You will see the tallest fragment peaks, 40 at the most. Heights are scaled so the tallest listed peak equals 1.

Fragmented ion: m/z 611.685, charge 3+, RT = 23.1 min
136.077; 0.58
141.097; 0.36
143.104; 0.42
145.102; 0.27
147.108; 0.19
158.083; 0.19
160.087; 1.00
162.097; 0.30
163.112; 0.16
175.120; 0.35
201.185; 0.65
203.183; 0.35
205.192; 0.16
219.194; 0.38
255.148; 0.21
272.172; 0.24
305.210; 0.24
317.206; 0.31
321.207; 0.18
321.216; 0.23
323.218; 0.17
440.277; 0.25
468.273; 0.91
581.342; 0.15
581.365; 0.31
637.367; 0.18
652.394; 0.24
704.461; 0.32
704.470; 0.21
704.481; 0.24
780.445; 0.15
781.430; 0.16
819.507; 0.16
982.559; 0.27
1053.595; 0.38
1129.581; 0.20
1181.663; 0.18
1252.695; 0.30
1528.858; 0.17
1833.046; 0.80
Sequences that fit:
1) [iTRAQ8plex]-YIAQAYDK[iTRAQ8plex]PR 0.99
PTMs: an iTRAQ 8-plex tag on the N-terminus and an iTRAQ 8-plex tag on K8; Molecular formula: C70[13C]14H133N21[15N]2O22; Explained intensity: 48%; Bonds covered: 9 of 9; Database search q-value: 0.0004; Protein: Heat shock protein 75 kDa, mitochondrial (Trap1, Q9CQN1); Protein positions: 319-328; Precursor neutral mass: 1832.033 Da
Assigned peaks:
Y immonium	136.077
y1	175.120
y2-NH3	255.148
y2	272.172
intact tag	305.210
a1	440.277
b1	468.273
b2	581.365
b3	652.394
y3	704.470
b4	780.445
y4	819.507
y5	982.559
y6	1053.595
b7	1129.581
y7	1181.663
y8	1252.695
p	1833.046

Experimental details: Sample organism: Mus musculus. Cell pellets after 24 h inhibitor or DMSO treatment; tryptic digestion, iTRAQ 8-plex labelling, peptide fractionation, LC-MS/MS on TripleTOF 5600, quantification with ProteinPilot. The peptides come from proteins digested with trypsin. The instrument used was TripleTOF 5600.